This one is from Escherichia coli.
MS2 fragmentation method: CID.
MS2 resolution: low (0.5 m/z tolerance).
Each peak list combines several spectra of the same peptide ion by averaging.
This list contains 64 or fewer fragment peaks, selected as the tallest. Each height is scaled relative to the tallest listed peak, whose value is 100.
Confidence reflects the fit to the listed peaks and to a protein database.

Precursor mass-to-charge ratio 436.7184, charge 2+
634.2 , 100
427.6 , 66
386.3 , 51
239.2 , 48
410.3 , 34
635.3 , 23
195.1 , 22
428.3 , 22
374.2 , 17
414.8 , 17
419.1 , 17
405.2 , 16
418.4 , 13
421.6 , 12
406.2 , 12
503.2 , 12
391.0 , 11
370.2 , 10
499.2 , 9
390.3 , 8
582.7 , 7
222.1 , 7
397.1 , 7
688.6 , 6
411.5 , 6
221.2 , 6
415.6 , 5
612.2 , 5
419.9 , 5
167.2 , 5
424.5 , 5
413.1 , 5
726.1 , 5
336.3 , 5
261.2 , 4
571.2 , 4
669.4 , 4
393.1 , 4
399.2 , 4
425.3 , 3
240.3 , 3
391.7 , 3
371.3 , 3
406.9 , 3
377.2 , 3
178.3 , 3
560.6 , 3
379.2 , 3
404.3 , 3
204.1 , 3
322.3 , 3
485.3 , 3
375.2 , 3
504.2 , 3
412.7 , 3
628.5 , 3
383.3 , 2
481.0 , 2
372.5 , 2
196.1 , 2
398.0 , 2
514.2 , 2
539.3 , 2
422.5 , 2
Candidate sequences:
1. THMELGGK (prob. 99%)
Modified residues: none; Chemical formula: C36H61N11O12S; Calculated mass: 871.4222 Da; Explained intensity: 54%; Bonds covered: 6 of 7; Taxon: Escherichia coli
Assigned peaks:
* 204.1 = y2
* 221.2 = b2-18
* 239.2 = b2
* 261.2 = y3
* 370.2 = b3
* 371.3 = b3 13C
* 374.2 = y4
* 375.2 = y4 13C
* 386.3 = y7^2
* 427.6 = prec-18^2
* 485.3 = y5-18
* 499.2 = b4
* 503.2 = y5
* 504.2 = y5 13C
* 612.2 = b5
* 634.2 = y6
* 635.3 = y6 13C
* 669.4 = b6